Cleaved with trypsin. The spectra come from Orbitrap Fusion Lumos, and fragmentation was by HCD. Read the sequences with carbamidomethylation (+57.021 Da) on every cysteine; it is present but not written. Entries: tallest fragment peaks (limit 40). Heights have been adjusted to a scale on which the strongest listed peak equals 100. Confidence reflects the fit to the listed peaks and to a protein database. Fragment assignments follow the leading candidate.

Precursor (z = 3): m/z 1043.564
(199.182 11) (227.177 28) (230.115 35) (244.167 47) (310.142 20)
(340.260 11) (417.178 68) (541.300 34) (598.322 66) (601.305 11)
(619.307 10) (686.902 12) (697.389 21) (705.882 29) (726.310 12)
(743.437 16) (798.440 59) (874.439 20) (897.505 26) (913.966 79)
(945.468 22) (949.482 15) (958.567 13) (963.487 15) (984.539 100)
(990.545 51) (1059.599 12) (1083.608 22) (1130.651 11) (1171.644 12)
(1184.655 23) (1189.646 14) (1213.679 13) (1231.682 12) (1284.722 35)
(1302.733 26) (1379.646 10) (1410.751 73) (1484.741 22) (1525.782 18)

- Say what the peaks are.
  244.17 -> y(2)+, 541.30 -> y(5)+, 598.32 -> y(6)+, 697.39 -> y(7)+, 798.44 -> y(8)+, 897.51 -> y(9)+, 984.54 -> y(10)+, 1083.61 -> y(11)+, 1184.66 -> y(12)+, 1410.75 -> y(14)+, 705.88 -> y(14)++, 1525.78 -> y(15)+, 913.97 -> y(18)++, 949.48 -> y(19)++, 227.18 -> b(2)+, 340.26 -> b(3)+, 958.57 -> b(9)+, 1130.65 -> b(11)+, 1302.73 -> b(13)+, 1213.68 -> b(12)-H2O+, 1284.72 -> b(13)-H2O+, 199.18 -> a(2)+, 417.18 -> int(PGFD), 619.31 -> int(PGTYTV)

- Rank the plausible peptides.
  - LLLPGTYTVTATAPGFDPETVSVTVGPAEPK [high, 90%]